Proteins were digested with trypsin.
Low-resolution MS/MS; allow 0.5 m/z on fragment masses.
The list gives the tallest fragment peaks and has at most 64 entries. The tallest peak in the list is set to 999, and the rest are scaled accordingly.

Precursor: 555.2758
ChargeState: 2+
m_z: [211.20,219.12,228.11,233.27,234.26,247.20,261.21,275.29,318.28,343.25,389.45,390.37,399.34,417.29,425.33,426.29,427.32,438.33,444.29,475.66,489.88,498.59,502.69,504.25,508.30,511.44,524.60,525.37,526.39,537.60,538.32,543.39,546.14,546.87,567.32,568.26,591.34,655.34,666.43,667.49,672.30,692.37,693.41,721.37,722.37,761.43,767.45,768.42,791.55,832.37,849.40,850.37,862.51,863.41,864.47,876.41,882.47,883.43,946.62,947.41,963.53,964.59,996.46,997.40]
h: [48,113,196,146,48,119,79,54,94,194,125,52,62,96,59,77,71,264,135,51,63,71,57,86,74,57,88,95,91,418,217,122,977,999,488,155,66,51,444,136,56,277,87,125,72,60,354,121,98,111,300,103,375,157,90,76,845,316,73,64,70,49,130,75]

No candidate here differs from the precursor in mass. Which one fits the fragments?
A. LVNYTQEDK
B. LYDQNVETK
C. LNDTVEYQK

Option C, LNDTVEYQK. Matches (b and y ions) = 5 for A, 5 for B and 14 for C.

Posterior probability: 0.99
Peak assignments:
| m/z | ion |
|---|---|
| 211.20 | b2-NH3 |
| 228.11 | b2 |
| 275.29 | y2 |
| 343.25 | b3 |
| 426.29 | b4-H2O |
| 438.33 | y3 |
| 444.29 | b4 |
| 525.37 | b5-H2O |
| 543.39 | b5 |
| 546.14 | precursor-H2O^2+ |
| 567.32 | y4 |
| 568.26 | y4 M+1 |
| 655.34 | b6-NH3 |
| 666.43 | y5 |
| 667.49 | y5 M+1 |
| 672.30 | b6 |
| 767.45 | y6 |
| 768.42 | y6 M+1 |
| 882.47 | y7 |
| 883.43 | y7 M+1 |
| 946.62 | b8-NH3 |
| 963.53 | b8 |
| 964.59 | b8 M+1 |
| 996.46 | y8 |
| 997.40 | y8 M+1 |